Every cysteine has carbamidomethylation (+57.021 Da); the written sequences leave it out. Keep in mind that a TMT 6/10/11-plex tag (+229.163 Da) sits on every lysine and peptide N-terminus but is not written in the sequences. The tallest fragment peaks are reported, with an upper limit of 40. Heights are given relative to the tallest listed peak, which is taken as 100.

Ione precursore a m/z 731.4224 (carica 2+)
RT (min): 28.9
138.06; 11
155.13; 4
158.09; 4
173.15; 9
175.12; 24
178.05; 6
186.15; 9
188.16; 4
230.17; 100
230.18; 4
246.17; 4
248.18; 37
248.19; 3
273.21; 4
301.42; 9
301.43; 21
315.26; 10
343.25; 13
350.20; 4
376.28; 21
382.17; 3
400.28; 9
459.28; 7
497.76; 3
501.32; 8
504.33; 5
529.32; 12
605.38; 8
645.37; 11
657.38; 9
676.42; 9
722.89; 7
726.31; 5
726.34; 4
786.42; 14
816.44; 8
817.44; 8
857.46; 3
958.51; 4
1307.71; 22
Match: LGEQEATQK (confidence 99%)
Mods: only the fixed ones; Chemical formula: C57[13C]8H110N14[15N]2O21; Calculated monoisotopic mass: 1460.8241 Da; Precursor error: +4.2 ppm; Backbone bonds with an ion: 8 of 8; Species: Mus musculus; Observed mass: 1460.830 Da
Explained peaks:
mz,ion
230.17,tag ion
315.26,a1
343.25,b1
376.28,y1
400.28,b2
501.32,a3
504.33,y2
529.32,b3
605.38,y3
657.38,b4
676.42,y4
786.42,b5
857.46,b6
958.51,b7

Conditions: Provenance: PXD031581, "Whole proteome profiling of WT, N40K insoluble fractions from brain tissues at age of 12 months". The sample was prepared from Mus musculus. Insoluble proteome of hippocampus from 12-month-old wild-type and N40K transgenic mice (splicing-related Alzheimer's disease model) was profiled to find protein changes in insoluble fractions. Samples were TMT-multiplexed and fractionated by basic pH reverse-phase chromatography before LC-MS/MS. Recorded for this sample: run type: fraction series; material: hippocampus; time: 12 months of age; extract: RIPA-insoluble fraction (8 M urea, 2% SDS); tmt mix: wild type and N40K transgenic; fraction: 36. Protease for the digest: trypsin. Instrument: Q Exactive HF, HCD.